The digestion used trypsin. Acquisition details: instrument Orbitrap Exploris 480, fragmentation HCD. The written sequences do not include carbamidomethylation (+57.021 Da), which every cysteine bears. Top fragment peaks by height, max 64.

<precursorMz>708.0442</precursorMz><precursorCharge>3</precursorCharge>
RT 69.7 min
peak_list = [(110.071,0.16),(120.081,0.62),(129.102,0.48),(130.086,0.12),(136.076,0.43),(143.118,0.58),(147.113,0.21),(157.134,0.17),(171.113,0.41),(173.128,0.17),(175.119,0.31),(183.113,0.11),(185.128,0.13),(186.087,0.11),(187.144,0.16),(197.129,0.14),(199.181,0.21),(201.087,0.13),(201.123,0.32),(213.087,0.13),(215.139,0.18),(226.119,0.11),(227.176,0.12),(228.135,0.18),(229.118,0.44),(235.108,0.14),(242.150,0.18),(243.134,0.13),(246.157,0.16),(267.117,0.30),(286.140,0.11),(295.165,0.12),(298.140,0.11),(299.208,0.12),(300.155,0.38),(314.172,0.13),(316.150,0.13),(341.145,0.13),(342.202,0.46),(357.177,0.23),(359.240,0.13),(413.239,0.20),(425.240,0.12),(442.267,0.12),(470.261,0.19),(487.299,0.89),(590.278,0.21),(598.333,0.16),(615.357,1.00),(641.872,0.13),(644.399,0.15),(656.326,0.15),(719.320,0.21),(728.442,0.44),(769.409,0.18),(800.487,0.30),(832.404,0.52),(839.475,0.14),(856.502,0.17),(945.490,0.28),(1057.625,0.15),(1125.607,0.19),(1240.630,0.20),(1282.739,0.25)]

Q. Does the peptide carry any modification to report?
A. None.

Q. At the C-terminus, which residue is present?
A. Arginine (R)

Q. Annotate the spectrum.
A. 175.12 y1 | 246.16 y2 | 359.24 y3 | 487.30 y5 | 615.36 y6 | 728.44 y7 | 856.50 y8 | 1125.61 y11 | 1240.63 y12 | 171.11 b2 | 228.14 b3 | 656.33 b7 | 769.41 b8 | 598.33 y6-NH3 | 839.48 y8-NH3 | 143.12 a2 | 242.15 int GAL | 286.14 int GVE | 300.16 int VEA | 314.17 int AEL | 341.15 int PDQ | 342.20 int LID | 357.18 int DQL

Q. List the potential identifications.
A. GIGVEAELIDGPDQLQGALAR (confidence 99%)

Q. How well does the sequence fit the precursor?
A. The calculated m/z equals 708.0428; accordingly, the error equals +2.0 ppm.